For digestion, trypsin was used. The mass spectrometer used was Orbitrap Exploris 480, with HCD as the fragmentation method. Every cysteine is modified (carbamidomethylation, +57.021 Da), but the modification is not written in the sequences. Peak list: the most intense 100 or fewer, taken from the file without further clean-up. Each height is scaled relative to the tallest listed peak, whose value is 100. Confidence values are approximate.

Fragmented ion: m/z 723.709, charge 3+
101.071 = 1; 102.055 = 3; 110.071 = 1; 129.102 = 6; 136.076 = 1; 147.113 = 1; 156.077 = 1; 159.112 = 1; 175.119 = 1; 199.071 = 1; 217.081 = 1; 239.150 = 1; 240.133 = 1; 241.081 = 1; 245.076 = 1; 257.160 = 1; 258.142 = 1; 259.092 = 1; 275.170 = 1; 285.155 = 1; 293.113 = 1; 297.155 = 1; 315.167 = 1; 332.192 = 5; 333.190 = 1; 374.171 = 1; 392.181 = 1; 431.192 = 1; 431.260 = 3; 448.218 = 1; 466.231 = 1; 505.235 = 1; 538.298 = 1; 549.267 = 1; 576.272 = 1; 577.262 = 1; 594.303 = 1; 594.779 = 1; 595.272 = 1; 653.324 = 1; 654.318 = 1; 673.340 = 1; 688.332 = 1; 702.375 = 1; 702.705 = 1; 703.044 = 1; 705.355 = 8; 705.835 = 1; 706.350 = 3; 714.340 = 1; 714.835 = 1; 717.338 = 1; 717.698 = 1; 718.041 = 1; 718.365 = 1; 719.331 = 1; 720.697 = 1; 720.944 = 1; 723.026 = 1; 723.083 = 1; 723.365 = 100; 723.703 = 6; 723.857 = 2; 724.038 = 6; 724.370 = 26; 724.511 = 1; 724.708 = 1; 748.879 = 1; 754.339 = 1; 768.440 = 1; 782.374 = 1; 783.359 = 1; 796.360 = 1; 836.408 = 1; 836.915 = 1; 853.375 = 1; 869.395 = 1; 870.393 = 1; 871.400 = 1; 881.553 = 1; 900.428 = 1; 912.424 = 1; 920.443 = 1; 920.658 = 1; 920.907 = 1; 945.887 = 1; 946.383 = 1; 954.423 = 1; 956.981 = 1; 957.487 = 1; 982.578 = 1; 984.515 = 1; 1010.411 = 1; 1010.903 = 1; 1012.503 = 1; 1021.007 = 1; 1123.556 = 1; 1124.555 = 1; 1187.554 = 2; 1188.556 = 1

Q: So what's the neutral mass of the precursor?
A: The neutral mass is 2168.105 Da, from (m/z − 1.00728) × 3.

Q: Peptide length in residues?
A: Peptide length = 18 residues.

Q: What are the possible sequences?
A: KQLQGVNLTPCEKHIM[Oxidation]EK
Confidence in the match: almost certain, 99%
Alternative assignments: none found

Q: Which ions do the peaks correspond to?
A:
101.071	immonium Q
102.055	immonium E
110.071	immonium H
129.102	y_1-H2O
147.113	y_1
239.150	b_2-H2O
240.133	b_2-NH3
257.160	b_2
258.142	y_2-H2O
538.298	b_5-NH3
673.340	y_5
702.375	precursor-CH4SO+++
702.705	precursor-CH4SO+++ isotope
703.044	precursor-CH4SO+++ 2nd isotope
717.698	precursor-H2O+++
718.041	precursor-NH3+++
723.703	precursor+++
724.038	precursor+++ isotope
768.440	b_7
836.408	y_14++
836.915	y_14++ isotope
900.428	y_15++
956.981	y_16++
957.487	y_16++ isotope
982.578	b_9
1012.503	y_17-NH3++
1021.007	y_17++
1123.556	y_9-CH4SO
1124.555	y_9-CH4SO isotope
1187.554	y_9
1188.556	y_9 isotope

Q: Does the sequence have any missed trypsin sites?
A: 2: after K1 and K13.